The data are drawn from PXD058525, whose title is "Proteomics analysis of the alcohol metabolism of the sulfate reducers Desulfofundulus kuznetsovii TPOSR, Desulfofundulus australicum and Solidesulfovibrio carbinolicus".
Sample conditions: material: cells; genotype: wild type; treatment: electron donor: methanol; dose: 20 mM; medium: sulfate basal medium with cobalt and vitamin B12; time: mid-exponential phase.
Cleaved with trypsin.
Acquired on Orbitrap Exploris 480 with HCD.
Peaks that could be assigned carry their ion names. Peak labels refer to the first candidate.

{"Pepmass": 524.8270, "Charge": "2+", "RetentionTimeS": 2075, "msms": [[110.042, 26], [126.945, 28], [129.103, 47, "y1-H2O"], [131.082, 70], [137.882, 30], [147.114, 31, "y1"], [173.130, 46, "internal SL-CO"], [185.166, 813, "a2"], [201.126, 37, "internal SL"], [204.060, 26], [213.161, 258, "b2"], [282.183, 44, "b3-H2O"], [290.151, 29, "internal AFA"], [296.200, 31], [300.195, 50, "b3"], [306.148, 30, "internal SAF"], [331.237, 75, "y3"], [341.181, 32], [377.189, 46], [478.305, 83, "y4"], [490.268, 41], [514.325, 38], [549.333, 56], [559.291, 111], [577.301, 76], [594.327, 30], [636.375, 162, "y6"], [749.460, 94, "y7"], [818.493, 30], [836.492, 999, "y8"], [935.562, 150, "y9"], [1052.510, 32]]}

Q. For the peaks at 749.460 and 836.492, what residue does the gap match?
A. Measured gap 87.032 versus residue mass 87.032: a match to serine (S).

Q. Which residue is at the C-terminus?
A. Residue: lysine (K).

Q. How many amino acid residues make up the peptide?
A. The peptide is 10 residues long.

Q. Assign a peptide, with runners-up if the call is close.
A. IVSLSAFALK
Match confidence: near certain

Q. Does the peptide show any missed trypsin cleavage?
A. Missed sites: 0.

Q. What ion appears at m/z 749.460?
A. m/z 749.460 is y7: the last 7 residues (LSAFALK), charge 1+.